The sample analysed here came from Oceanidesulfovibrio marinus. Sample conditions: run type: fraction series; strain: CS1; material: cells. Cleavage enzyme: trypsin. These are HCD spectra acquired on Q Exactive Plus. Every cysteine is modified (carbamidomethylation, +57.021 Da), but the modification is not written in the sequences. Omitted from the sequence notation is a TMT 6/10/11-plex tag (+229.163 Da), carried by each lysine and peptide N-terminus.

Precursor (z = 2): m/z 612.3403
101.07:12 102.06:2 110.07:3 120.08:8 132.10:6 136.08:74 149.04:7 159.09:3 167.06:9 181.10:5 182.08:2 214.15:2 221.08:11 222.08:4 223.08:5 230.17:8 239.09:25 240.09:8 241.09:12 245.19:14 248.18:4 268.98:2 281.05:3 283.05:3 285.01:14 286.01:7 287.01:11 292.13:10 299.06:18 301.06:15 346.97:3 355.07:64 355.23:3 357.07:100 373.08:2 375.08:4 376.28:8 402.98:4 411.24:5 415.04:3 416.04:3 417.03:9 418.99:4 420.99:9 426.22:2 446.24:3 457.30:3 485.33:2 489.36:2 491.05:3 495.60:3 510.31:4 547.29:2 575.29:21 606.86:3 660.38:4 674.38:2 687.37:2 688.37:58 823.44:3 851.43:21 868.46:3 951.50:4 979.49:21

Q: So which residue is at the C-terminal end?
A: Leucine or isoleucine, symbol L/I.

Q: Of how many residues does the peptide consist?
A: Length: 8 residues.

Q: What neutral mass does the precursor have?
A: 1222.666 Da = 2 × (m/z − 1.00728).

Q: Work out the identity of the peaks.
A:
y1: 132.10
y2: 245.19
b2: 446.24
b3: 575.29
b4: 688.37
b5: 851.43
b6: 979.49
y3-H2O: 355.23
a3: 547.29
a4: 660.38
a5: 823.44
a6: 951.50
imm(Q): 101.07
imm(E): 102.06
imm(Y): 136.08
cleaved tag: 230.17

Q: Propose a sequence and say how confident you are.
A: {"SEELYQLL": "very strong"}

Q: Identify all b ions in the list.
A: b2, b3, b4, b5 and b6.

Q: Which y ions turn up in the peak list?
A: y1 and y2.

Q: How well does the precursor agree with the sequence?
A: The deviation from the calculated m/z of 612.3397 is +1.0 ppm.

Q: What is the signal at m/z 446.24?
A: Assignment for m/z 446.24: b2, i.e. the first 2 residues (SE), charge 1+.